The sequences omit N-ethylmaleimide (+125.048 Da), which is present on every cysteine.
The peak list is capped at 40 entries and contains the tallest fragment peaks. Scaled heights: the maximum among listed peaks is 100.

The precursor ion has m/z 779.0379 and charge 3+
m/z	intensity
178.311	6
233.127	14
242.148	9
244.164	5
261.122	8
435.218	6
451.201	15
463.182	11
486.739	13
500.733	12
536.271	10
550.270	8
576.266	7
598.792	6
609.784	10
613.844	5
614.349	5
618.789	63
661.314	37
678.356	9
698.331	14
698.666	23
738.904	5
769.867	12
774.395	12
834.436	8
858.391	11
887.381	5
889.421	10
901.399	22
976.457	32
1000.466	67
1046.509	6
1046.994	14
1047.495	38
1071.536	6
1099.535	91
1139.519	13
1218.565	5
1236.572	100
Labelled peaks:
- int(PY-CO), 233.127
- b2+, 242.148
- int(PY), 261.122
- y4+, 435.218
- int(PYSD), 463.182
- int(PYSDL), 576.266
- y11-H2O++, 609.784
- y11++, 618.789
- y6+, 661.314
- y7+, 774.395
- y15++, 858.391
- y8+, 889.421
- b8+, 901.399
- y9+, 976.457
- b9+, 1000.466
- a10+, 1071.536
- b10+, 1099.535
- y10+, 1139.519
- y11-H2O+, 1218.565
- y11+, 1236.572
Peptide matches:
  IQPPSPEQVVPYSDLPESSNK with an aluminium ion in place of three protons (+23.958 Da); the site is not settled (strong, 90%)

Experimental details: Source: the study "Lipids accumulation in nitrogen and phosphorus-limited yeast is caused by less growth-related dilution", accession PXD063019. Species in the dataset: Yarrowia lipolytica and Rhodotorula toruloides. Sample details: strain: IFO0880; material: cells; method: label-free data-dependent acquisition, Orbitrap Fusion Lumos. The proteins underwent trypsin digestion. Fragmented using HCD.